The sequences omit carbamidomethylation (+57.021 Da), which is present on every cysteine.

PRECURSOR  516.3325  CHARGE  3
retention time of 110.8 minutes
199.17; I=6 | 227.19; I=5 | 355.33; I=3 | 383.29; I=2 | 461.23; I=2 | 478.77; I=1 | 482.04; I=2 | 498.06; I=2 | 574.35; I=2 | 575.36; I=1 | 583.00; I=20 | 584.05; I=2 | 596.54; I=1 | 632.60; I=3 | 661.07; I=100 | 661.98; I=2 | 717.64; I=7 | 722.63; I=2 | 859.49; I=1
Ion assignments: 583.00 y10²⁺; 632.60 y11²⁺ +V; 661.07 y12²⁺ +G; 717.64 y13²⁺ +L; 227.19 b2 +LL; 383.29 b4 +GV; 199.17 a2; 355.33 a4
Sequence: LLGVGLWLVPKPVR
Conf.: toss-up, 45%
Other candidates: LLGVGLWIVPKPVR (toss-up, 45%)
I/L variants: identical fragment masses.

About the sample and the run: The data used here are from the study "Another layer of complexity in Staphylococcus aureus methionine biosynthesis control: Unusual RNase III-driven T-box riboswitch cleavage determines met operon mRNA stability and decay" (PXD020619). organism=Staphylococcus aureus subsp. aureus str. Newman. enzyme=trypsin. Fragmentation was carried out by CID. Fragment masses are of low resolution, good to about 0.5 m/z.